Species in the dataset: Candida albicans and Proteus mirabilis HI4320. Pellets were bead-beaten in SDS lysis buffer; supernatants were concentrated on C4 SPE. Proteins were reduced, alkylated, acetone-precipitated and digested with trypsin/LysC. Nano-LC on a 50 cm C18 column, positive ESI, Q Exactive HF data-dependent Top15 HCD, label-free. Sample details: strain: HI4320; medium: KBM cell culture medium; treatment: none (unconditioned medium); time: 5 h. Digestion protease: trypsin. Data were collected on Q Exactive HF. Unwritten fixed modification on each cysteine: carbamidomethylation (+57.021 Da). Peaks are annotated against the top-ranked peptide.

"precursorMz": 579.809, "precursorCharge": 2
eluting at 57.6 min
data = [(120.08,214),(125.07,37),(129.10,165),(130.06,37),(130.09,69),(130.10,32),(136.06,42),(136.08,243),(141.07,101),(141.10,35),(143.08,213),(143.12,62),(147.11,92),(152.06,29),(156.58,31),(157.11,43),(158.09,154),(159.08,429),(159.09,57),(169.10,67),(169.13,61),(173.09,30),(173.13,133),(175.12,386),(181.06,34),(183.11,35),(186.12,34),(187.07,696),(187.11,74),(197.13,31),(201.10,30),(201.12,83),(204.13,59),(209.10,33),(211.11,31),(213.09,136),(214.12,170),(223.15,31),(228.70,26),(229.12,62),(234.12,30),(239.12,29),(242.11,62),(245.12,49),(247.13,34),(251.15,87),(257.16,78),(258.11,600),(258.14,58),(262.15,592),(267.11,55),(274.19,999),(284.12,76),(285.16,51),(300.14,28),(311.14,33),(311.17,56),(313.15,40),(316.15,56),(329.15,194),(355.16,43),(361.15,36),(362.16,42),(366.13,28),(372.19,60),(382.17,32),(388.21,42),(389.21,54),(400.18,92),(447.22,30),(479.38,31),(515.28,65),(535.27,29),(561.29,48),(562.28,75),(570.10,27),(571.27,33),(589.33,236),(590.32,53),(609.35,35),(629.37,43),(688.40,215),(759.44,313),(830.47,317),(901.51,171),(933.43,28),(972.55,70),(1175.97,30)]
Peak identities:
175.12  y1 +R
274.19  y2 +V
389.21  y3 +D
589.33  y5 +SI
688.40  y6 +V
759.44  y7 +A
830.47  y8 +A
901.51  y9 +A
972.55  y10 +A
187.07  b2 +DA
258.11  b3 +A
329.15  b4 +A
400.18  b5 +A
157.11  y1-H2O
158.09  y1-NH3
257.16  y2-NH3
372.19  y3-NH3
311.14  b4-H2O
382.17  b5-H2O
159.08  a2
143.08  int. AA
169.10  int. VS-H2O
173.13  int. SI-CO
183.11  int. SI-H2O
187.11  int. VS
201.12  int. SI
214.12  int. AAA
229.12  int. ID
316.15  int. SID
Candidates:
* DAAAAAVSIDVR: secure
Modified residues: none | Formula: C48H83N15O18 | Calculated monoisotopic mass: 1157.6041 Da | Matched intensity: 62% | Bonds covered: 9 of 11 | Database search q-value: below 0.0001 | From protein: RNase adapter protein RapZ (rapZ, Q9ZA87) | Position in protein: 48-59 | Neutral mass: 1157.603 Da | Residues the ladder does not order: D1-A2, S8-I9